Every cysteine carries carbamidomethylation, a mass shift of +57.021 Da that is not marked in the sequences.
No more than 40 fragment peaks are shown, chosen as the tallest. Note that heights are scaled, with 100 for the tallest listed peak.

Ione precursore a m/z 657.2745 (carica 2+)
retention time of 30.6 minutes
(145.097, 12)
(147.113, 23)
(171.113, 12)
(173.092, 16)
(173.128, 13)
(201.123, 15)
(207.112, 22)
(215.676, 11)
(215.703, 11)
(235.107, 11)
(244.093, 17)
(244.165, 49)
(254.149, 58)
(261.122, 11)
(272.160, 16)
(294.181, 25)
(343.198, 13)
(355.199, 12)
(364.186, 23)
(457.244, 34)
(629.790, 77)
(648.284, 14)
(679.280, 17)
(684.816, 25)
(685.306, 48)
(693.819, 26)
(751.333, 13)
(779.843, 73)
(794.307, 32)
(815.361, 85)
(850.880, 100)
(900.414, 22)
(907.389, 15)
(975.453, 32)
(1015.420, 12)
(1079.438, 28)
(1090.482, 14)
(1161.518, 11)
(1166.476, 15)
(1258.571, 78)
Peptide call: FSGDLDDQTCR, probability 90%
Molecular formula: C52H80N16O22S; Calculated mass: 1312.5354 Da; Precursor error: -0.7 ppm; Share of listed intensity explained: 12%; Protein: Lupus La protein homolog (SSB, P10881); Location: 236-246; Residues whose order the peaks leave open: G3-D4, D7-R11
What each peak is:
(145.097, 12) = ?
(147.113, 23) = ?
(171.113, 12) = ?
(173.092, 16) = ?
(173.128, 13) = ?
(201.123, 15) = ?
(207.112, 22) = a2
(215.676, 11) = ?
(215.703, 11) = ?
(235.107, 11) = b2
(244.093, 17) = ?
(244.165, 49) = ?
(254.149, 58) = ?
(261.122, 11) = ?
(272.160, 16) = ?
(294.181, 25) = ?
(343.198, 13) = ?
(355.199, 12) = ?
(364.186, 23) = ?
(457.244, 34) = ?
(629.790, 77) = ?
(648.284, 14) = ?
(679.280, 17) = y5
(684.816, 25) = ?
(685.306, 48) = ?
(693.819, 26) = ?
(751.333, 13) = ?
(779.843, 73) = ?
(794.307, 32) = y6
(815.361, 85) = ?
(850.880, 100) = ?
(900.414, 22) = ?
(907.389, 15) = y7
(975.453, 32) = ?
(1015.420, 12) = ?
(1079.438, 28) = y9
(1090.482, 14) = ?
(1161.518, 11) = ?
(1166.476, 15) = y10
(1258.571, 78) = ?
Apparently also in the isolation window: ATVAAGDQPADAEMRDEPK/3 at m/z 657.97, with y1 = 147.113, b2 = 173.092, y2 = 244.165, b3 = 272.160, b4 = 343.198, y8 = 975.453, y9 = 1090.482, y10 = 1161.518, y11 = 1258.571

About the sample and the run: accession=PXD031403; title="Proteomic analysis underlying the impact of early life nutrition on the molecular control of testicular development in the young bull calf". The sample was prepared from Bos taurus. Conditions of this sample: material: testes parenchyma. Enzyme used for proteolysis: trypsin. Peptides were fragmented with HCD and the spectra were recorded on Q Exactive.